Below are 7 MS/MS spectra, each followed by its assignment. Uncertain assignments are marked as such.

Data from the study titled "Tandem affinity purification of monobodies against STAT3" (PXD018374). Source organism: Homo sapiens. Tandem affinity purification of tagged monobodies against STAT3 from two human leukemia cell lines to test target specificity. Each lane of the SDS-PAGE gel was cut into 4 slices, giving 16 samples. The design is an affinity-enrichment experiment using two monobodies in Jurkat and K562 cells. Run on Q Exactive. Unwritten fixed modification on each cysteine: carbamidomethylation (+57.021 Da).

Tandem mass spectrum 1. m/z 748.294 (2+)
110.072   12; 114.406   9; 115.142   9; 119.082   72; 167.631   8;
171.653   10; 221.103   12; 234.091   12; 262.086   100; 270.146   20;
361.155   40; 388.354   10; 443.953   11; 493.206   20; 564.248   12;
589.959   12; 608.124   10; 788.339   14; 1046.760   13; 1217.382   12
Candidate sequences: unknown

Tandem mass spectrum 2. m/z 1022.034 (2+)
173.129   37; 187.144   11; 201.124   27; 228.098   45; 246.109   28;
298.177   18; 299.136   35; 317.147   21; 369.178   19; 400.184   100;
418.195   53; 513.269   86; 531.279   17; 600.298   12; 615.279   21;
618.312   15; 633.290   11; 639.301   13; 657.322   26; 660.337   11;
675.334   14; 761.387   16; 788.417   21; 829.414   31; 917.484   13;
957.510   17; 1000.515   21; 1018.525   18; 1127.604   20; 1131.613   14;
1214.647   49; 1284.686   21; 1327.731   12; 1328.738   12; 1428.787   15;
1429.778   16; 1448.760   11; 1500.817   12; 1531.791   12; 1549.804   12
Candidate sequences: unidentified

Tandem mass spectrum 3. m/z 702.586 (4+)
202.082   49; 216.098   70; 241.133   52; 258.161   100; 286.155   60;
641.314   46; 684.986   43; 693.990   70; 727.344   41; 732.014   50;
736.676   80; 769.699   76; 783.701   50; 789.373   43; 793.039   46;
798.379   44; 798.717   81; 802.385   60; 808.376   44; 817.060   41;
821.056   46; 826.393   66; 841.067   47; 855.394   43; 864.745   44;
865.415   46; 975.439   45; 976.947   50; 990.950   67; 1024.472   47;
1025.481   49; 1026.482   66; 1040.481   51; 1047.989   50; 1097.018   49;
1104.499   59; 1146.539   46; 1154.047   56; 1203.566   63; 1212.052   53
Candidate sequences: unknown

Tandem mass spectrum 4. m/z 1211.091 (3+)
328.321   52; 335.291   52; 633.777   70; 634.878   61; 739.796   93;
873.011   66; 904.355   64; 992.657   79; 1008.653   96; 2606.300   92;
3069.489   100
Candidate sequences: unidentified

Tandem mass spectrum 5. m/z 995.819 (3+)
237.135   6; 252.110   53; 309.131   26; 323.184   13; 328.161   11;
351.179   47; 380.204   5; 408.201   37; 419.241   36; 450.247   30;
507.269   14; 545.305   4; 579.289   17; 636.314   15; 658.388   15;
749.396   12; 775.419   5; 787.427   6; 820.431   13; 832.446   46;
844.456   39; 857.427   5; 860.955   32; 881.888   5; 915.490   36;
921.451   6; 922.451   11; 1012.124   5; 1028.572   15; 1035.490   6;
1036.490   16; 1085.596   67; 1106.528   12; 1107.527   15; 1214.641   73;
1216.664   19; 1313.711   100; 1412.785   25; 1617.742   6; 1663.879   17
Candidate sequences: none found

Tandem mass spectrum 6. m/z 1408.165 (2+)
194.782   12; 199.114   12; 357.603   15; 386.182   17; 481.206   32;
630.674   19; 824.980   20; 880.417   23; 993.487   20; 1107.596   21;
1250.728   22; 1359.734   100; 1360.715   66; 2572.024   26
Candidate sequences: no confident match

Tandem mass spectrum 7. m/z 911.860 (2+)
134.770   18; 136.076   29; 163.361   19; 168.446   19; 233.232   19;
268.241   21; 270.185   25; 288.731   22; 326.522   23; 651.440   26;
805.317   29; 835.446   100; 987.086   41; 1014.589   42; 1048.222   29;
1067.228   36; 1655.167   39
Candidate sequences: no peptide assigned